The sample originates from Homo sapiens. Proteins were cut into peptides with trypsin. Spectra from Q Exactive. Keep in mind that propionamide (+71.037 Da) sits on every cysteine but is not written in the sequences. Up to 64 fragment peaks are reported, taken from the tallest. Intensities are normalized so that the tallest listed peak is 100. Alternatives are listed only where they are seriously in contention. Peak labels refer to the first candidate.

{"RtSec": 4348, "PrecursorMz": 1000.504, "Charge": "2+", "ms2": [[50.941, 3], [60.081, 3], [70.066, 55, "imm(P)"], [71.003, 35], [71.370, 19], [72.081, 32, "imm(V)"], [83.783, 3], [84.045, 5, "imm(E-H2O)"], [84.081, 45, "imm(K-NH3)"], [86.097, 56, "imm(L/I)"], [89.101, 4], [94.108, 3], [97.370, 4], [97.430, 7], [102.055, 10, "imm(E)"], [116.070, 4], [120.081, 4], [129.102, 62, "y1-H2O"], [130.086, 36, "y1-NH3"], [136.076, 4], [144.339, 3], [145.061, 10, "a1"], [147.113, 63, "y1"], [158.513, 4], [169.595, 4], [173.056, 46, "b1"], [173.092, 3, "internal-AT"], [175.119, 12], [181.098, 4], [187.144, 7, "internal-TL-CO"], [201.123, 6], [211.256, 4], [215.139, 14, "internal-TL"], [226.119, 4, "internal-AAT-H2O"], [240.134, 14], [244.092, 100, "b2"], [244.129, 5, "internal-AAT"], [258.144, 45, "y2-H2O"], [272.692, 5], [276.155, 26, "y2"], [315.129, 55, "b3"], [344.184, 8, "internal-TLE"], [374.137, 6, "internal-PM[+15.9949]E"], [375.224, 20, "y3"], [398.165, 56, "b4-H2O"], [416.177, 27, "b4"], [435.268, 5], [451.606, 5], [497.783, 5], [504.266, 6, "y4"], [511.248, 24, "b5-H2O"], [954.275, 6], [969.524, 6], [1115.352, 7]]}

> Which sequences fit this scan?
[+43.0058]-EAATLEVERPLPM[+15.9949]EVEK (90%)

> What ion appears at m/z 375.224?
The ion y3 accounts for m/z 375.224: the last 3 residues (VEK), charge 1+.